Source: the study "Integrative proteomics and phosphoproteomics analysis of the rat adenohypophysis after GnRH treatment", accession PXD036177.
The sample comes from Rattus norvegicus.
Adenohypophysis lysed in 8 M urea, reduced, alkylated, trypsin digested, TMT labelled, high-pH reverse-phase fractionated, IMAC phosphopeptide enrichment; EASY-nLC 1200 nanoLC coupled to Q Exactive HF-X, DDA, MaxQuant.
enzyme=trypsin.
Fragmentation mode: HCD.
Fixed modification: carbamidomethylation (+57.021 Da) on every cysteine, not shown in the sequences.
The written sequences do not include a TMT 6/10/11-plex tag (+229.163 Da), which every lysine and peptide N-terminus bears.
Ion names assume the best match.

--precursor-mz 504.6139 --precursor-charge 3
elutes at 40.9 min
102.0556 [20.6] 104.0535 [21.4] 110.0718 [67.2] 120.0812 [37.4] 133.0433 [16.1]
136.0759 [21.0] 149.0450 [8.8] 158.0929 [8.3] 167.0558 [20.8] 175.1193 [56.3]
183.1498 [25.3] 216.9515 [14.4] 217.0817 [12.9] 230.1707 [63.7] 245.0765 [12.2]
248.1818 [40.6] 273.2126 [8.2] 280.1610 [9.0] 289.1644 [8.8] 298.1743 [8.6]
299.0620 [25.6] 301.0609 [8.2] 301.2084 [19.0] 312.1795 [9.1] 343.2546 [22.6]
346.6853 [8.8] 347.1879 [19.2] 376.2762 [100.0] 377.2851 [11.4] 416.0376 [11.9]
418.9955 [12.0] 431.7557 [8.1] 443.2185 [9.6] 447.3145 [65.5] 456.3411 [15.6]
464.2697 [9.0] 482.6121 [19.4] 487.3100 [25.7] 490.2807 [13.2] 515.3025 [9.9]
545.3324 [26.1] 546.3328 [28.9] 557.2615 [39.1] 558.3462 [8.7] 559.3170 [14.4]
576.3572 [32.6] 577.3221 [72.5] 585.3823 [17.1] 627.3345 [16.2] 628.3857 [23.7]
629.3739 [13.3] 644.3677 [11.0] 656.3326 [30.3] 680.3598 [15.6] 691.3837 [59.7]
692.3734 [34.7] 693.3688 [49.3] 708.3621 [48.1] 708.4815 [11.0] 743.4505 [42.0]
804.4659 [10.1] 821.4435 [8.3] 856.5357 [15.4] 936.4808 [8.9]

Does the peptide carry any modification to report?
Yes. Modification list: oxidation on M2.

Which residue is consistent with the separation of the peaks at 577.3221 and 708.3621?
For a gap of 131.0400, the match is methionine (M), with residue mass 131.0405.

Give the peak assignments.
y1 (376.2762); y2 (447.3145); y3 (576.3572); y4 (691.3837); y5 (804.4659); b1 (343.2546); b3 (577.3221); b4 (708.3621); b5 (821.4435); b6 (936.4808); y3-H2O (558.3462); b3-H2O (559.3170); b4-CH4SO (644.3677); imm(E) (102.0556); imm(M) (104.0535); cleaved tag (230.1707)

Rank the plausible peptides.
1. IM[Oxidation]SMIDEAK	99%

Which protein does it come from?
Apolipoprotein A-I (Apoa1, P04639), residues 246 to 254.

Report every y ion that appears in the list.
y1, y2, y3, y4 and y5.

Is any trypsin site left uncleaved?
Zero missed sites.